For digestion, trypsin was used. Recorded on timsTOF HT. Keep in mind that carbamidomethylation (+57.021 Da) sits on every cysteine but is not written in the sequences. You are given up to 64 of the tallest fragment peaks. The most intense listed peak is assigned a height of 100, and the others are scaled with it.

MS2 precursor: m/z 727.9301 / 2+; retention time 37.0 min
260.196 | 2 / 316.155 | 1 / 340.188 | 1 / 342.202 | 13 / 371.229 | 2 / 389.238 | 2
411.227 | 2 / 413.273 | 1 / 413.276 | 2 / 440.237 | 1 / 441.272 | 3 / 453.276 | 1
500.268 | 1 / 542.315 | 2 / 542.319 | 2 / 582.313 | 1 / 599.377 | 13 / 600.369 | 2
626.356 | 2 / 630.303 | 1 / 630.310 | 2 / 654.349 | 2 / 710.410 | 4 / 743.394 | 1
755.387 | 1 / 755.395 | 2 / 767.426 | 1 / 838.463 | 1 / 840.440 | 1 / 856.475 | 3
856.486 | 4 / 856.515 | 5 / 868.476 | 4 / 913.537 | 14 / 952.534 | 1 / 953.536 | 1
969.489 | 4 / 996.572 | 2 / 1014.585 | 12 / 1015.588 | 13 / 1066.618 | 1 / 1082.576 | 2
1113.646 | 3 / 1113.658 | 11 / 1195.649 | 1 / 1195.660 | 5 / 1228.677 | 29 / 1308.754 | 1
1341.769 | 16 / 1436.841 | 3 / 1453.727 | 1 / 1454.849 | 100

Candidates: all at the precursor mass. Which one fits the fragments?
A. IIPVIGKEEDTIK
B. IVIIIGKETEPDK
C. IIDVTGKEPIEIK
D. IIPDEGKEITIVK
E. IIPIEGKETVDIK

Option C.

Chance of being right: 0.99
Explained peaks: 1454.849 = prec+, 1228.677 = y11+, 1341.769 = y12+, 913.537 = y8+, 1015.588 = y9+ 13C, 599.377 = y5+, 342.202 = b3+, 1014.585 = y9+, 1195.660 = b11+, 856.515 = y7+, 710.410 = b7-NH3+, 441.272 = b4+, 856.475 = b8+, 1113.646 = y10+, 413.276 = a4+, 371.229 = y3-H2O+, 542.319 = b5+, 389.238 = y3+, 260.196 = y2+, 996.572 = y9-H2O+, 838.463 = b8-H2O+, 340.188 = internal EPI, 1066.618 = b10+, 953.536 = b9+, 1308.754 = b12+